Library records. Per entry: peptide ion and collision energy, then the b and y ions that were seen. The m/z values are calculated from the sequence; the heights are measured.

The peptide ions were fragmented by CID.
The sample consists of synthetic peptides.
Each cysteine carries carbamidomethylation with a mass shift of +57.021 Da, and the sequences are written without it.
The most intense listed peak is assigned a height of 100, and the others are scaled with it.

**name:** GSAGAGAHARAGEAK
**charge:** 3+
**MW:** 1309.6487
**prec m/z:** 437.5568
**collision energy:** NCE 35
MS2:
145.061;5 [b2]
147.113;1 [y1]
174.100;1 [y3²⁺]
216.098;1 [b3]
218.150;15 [y2]
238.129;1 [y5²⁺]
273.119;6 [b4]
316.180;1 [y6²⁺]
340.659;5 [b9²⁺]
344.156;4 [b5]
351.698;3 [y7²⁺]
401.178;1 [b6]
404.214;1 [y4]
418.710;30 [b10²⁺]
420.228;49 [y8²⁺]
455.746;13 [y9²⁺]
472.215;1 [b7]
475.251;3 [y5]
484.257;63 [y10²⁺]
519.776;32 [y11²⁺]
547.260;50 [b13²⁺]
548.286;100 [y12²⁺]
582.779;5 [b14²⁺]
583.805;84 [y13²⁺]
609.274;1 [b8]
680.311;1 [b9]

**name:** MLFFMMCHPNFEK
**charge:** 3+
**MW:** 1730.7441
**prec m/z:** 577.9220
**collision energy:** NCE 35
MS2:
212.116;1 [y3²⁺]
245.132;8 [b2]
269.137;1 [y4²⁺]
276.155;1 [y2]
386.193;1 [y6²⁺]
392.200;3 [b3]
423.224;1 [y3]
466.208;1 [y7²⁺]
531.728;3 [y8²⁺]
539.269;1 [b4]
597.249;5 [y9²⁺]
598.250;2 [b9²⁺]
634.320;1 [y5]
655.271;1 [b10²⁺]
670.783;19 [y10²⁺]
728.805;1 [b11²⁺]
744.317;100 [y11²⁺]
771.378;1 [y6]
793.327;1 [b12²⁺]
800.859;16 [y12²⁺]
801.350;16 [b6]
931.409;1 [y7]
961.380;1 [b7]
1062.450;1 [y8]
1098.439;1 [b8]

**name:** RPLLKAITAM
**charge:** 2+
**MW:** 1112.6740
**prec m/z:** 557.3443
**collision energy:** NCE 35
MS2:
221.095;11 [y2]
254.161;7 [b2]
304.716;1 [b5²⁺]
322.143;14 [y3]
340.234;10 [b6²⁺]
367.245;12 [b3]
374.225;4 [y7²⁺]
396.776;14 [b7²⁺]
435.227;5 [y4]
447.300;31 [b8²⁺]
479.294;5 [y9²⁺]
480.329;65 [b4]
482.819;100 [b9²⁺]
506.264;8 [y5]
608.424;39 [b5]
634.359;8 [y6]
679.461;38 [b6]
747.443;15 [y7]
792.545;93 [b7]
860.527;2 [y8]
893.593;12 [b8]
957.580;10 [y9]
964.630;5 [b9]